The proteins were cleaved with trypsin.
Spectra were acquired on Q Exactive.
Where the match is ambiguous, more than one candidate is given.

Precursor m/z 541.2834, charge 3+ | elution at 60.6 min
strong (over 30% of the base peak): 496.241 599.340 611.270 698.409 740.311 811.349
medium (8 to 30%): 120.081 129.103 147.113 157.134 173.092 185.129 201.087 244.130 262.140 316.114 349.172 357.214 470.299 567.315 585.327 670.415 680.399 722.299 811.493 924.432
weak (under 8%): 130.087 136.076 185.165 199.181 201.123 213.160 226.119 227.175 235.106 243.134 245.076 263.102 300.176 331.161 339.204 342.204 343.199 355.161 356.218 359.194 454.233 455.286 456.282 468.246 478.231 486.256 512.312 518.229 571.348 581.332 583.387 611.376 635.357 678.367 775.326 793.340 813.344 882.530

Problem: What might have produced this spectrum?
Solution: DKIIEVLAEDFSDK
Confidence: very high, 99%

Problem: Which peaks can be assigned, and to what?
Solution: 120.08: immonium F, 129.10: y1-H2O, 130.09: y1-NH3, 147.11: y1, 157.13: int(LA-CO), 173.09: int(AE-CO), 185.13: int(LA), 185.17: int(VL-CO), 199.18: int(II-CO), 201.09: int(AE), 213.16: int(VL), 226.12: b2-H2O, 227.18: int(II), 235.11: int(FS), 243.13: int(IE), 244.13: b2, 245.08: int(ED), 262.14: y2, 263.10: int(DF), 300.18: b5++, 316.11: int(AED), 331.16: y3-H2O, 339.20: b3-H2O, 342.20: int(IEV), 349.17: y3, 356.22: int(IIE), 357.21: b3, 455.29: int(IIEV), 470.30: b4, 478.23: y4-H2O, 496.24: y4, 571.35: a5, 581.33: b5-H2O, 599.34: b5, 611.27: y5, 670.42: a6, 680.40: b6-H2O, 698.41: b6, 722.30: y6-H2O, 740.31: y6, 793.34: y7-H2O, 811.35: y7, 811.49: b7, 882.53: b8, 924.43: y8

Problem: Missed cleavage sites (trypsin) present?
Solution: Missed cleavages: 1; C-terminal to K2.

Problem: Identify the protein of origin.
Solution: Glutamine--fructose-6-phosphate aminotransferase [isomerizing] (glmS, Q7NA97), residues 452 to 465.